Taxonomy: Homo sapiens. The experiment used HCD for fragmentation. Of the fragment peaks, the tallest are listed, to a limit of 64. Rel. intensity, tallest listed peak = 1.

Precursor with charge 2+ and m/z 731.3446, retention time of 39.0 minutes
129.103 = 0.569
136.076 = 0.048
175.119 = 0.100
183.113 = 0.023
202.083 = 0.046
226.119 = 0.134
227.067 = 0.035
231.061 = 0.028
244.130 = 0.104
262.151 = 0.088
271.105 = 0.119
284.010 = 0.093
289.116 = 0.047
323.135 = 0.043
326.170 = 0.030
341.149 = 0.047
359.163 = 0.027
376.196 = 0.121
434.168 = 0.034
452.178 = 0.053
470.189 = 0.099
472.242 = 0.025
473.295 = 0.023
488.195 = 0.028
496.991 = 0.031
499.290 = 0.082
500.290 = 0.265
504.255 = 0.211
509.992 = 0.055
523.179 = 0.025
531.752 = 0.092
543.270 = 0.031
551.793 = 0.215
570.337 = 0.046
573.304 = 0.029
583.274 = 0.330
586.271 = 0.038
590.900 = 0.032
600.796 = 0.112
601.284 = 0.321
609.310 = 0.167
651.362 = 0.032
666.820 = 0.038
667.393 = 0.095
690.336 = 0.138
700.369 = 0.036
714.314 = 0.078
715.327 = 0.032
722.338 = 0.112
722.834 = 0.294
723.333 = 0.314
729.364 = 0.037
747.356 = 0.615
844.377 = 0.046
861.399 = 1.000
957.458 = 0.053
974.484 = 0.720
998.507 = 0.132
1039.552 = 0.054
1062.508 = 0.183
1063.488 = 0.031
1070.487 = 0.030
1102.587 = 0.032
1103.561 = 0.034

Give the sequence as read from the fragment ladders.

For the precursor at m/z 731.3446 in charge state 2+, the neutral mass is 1460.675 Da.

y series (read from the C-terminus; start 19.018, water plus a proton):
y1 175.119: +156.101 = R
y2 262.151: +87.032 = S
y3 376.196: +114.045 = N
y4 504.255: +128.059 = Q
y5 690.336: +186.081 = W
y6 747.356: +57.020 = G
y7 861.399: +114.043 = N
y8 974.484: +113.085 = L/I
y9 1102.587: +128.103 = K
Subtracting the last y ion from MH+: 359.09 = a stretch of undetermined residues

Take a proton (1.007) as the start and read the b series from the N-terminus:
b? 488.195: +487.188 = a stretch of undetermined residues
b? 601.284: +113.089 = L/I
b? 715.327: +114.043 = N

Sequence with mass gaps: [gap 359.09]KLNGWQNSR. L = Leu or Ile.

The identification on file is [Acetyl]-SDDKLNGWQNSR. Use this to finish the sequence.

359.09 Da is [Acetyl]-SDD, whose residues add up to 359.096.
The peptide's calculated mass is 1460.664 Da.

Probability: 0.99
Peak labels:
- y1, 175.119
- internal-NS, 202.083
- b2-H2O, 227.067
- internal-DD, 231.061
- internal-DK, 244.130
- y2, 262.151
- y3-NH3, 359.163
- y3, 376.196
- b4-H2O, 470.189
- internal-DDKL, 472.242
- b4, 488.195
- y4, 504.255
- y9++, 551.793
- b5-H2O, 583.274
- y10-NH3++, 600.796
- b5, 601.284
- y10++, 609.310
- y11++, 666.820
- y5, 690.336
- b6, 715.327
- precursor-H2O++, 722.338
- precursor-NH3++, 722.834
- precursor-NH3++ M+1, 723.333
- y6, 747.356
- y7-NH3, 844.377
- y7, 861.399
- y8-NH3, 957.458
- y8, 974.484
- y9, 1102.587